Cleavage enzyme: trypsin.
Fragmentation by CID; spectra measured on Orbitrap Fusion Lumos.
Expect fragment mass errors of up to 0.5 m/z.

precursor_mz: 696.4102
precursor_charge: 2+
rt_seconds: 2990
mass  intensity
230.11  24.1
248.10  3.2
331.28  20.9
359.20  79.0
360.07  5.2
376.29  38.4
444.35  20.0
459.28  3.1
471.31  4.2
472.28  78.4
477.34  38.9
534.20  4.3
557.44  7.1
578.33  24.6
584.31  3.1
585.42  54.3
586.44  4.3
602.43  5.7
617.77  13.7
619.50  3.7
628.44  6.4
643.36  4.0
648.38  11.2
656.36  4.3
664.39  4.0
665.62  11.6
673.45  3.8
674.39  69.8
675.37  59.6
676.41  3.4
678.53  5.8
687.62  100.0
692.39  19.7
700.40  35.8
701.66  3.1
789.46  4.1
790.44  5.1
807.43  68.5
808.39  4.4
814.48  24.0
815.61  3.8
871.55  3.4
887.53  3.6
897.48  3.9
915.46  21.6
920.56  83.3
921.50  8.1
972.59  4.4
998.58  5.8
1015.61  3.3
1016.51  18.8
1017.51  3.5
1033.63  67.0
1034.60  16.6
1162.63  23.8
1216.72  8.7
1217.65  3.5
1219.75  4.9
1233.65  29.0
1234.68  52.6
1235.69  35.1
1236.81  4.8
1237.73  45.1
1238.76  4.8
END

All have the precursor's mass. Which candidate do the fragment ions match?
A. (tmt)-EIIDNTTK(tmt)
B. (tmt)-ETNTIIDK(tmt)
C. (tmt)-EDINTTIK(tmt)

Candidate A.

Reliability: almost certain
Peaks accounted for:
- 331.28: a1
- 359.20: b1
- 360.07: b1 13C
- 376.29: y1
- 444.35: a2
- 459.28: y2-H2O
- 472.28: b2
- 477.34: y2
- 557.44: a3
- 578.33: y3
- 585.42: b3
- 586.44: b3 13C
- 687.62: p-H2O²⁺
- 692.39: y4
- 700.40: b4
- 789.46: y5-H2O
- 790.44: y5-NH3
- 807.43: y5
- 808.39: y5 13C
- 814.48: b5
- 815.61: b5 13C
- 887.53: a6
- 897.48: b6-H2O
- 915.46: b6
- 920.56: y6
- 921.50: y6 13C
- 998.58: b7-H2O
- 1015.61: y7-H2O
- 1016.51: b7
- 1017.51: b7 13C
- 1033.63: y7
- 1034.60: y7 13C